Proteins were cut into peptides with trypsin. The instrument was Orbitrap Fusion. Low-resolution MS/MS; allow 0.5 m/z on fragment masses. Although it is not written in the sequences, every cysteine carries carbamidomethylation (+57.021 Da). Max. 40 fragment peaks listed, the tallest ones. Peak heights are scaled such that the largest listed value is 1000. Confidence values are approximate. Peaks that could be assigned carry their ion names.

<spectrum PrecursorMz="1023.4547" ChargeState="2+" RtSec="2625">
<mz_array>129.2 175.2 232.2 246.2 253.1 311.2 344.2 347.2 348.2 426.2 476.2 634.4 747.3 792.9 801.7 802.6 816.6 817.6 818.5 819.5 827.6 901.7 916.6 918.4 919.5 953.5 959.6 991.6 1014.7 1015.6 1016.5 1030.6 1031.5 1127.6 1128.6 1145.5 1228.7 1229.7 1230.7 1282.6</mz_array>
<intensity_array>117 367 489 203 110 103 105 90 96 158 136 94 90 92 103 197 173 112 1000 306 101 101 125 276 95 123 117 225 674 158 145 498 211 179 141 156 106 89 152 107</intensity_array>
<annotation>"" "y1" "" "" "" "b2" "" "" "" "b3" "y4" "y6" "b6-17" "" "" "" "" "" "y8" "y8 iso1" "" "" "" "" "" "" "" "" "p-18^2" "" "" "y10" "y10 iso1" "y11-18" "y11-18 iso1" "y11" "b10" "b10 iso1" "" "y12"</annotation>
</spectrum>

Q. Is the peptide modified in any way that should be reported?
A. Yes, specifically oxidation on M1.

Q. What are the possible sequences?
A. M(+15.99)YDQPIHDPDPSASPGFR
P(correct): 99%
Competing matches: nothing close

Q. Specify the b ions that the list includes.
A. b2, b3 and b10.

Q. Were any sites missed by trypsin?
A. Zero missed sites.

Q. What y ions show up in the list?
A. y1, y4, y6, y8, y10, y11 and y12.

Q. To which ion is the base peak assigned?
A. The ion observed at m/z 818.5 is y8. It represents the last 8 residues (PSASPGFR), charge 1+.